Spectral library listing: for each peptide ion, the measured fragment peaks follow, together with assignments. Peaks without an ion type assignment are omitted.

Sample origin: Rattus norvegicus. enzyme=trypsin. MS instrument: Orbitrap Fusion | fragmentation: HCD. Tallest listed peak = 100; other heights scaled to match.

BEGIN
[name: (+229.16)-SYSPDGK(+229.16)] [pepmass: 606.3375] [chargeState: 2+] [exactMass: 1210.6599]
peak_mz,RelativeIntensity,ion
136.08,3,Imm-Y
230.17,80,cleaved tag
289.21,17,a1
317.20,40,b1
323.19,2,y4++
376.28,9,y1
433.30,100,y2
452.27,21,a2
462.26,5,b2-H2O
480.27,34,b2
531.30,2,y3-NH3
539.30,20,a3
548.32,8,y3
549.29,6,b3-H2O
567.30,44,b3
597.33,8,precursor-H2O++
627.37,2,y4-H2O
645.38,59,y4
714.40,2,y5-H2O
732.41,27,y5
761.37,2,b5-H2O
779.38,48,b5
836.40,5,b6
895.47,15,y6
END
Match confidence: firm, 99%

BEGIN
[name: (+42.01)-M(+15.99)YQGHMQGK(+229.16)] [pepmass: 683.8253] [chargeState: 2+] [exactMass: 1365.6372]
peak_mz,RelativeIntensity,ion
136.08,78,Imm-Y
167.09,25,int GH-CO
190.05,50,b1
195.09,24,int GH
230.17,77,cleaved tag
269.11,16,int HM
289.12,7,b2-CH4SO
292.13,27,int YQ
326.13,11,int GHM
349.15,7,int YQG
376.28,55,y1
415.23,23,y5++
417.18,7,b3-CH4SO
433.30,80,y2
443.74,7,y6++
454.19,6,int QGHM
474.20,10,b4-CH4SO
538.20,8,b4
543.34,8,y3-H2O
544.33,31,y3-NH3
561.36,87,y3
611.26,20,b5-CH4SO
651.83,10,precursor-CH4SO++
675.37,10,y4-NH3
692.40,100,y4
829.45,16,y5
886.48,31,y6
997.51,7,y7-NH3
END
Match confidence: firm, 99%

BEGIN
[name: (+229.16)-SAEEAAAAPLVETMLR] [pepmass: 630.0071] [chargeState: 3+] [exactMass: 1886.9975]
peak_mz,RelativeIntensity,ion
175.12,8,y1
230.17,100,cleaved tag
288.20,3,y2
317.20,4,b1
388.24,2,b2
517.28,6,b3
520.29,5,y4
646.33,22,b4
649.33,5,y5
717.36,22,b5
748.40,8,y6
788.40,15,b6
859.44,8,b7
861.49,4,y7
930.47,3,b8
958.54,22,y8
1029.58,2,y9
END
Match confidence: firm, 99%

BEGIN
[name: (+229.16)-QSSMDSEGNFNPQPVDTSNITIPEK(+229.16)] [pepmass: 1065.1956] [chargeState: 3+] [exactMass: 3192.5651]
peak_mz,RelativeIntensity,ion
120.08,13,Imm-F
169.13,13,int PV-CO
197.13,4,int PV
198.12,5,int PQ-CO
217.08,5,int SE
226.12,19,int PQ
230.17,100,cleaved tag
312.16,17,int PVD
330.23,6,a1
358.23,16,b1
376.28,48,y1
413.20,4,int PVDT
445.26,7,b2
505.32,6,y2
514.28,4,b3-H2O
532.29,15,b3
602.37,95,y3
614.28,4,int PVDTSN
663.33,8,b4
715.46,10,y4
778.36,37,b5
816.50,10,y5
847.38,4,b6-H2O
865.39,10,b6
966.44,5,a7
994.43,13,b7
1051.46,12,b8
1165.50,20,b9
1284.57,6,a10
1312.57,4,b10
1426.61,6,b11
END
Match confidence: firm, 99%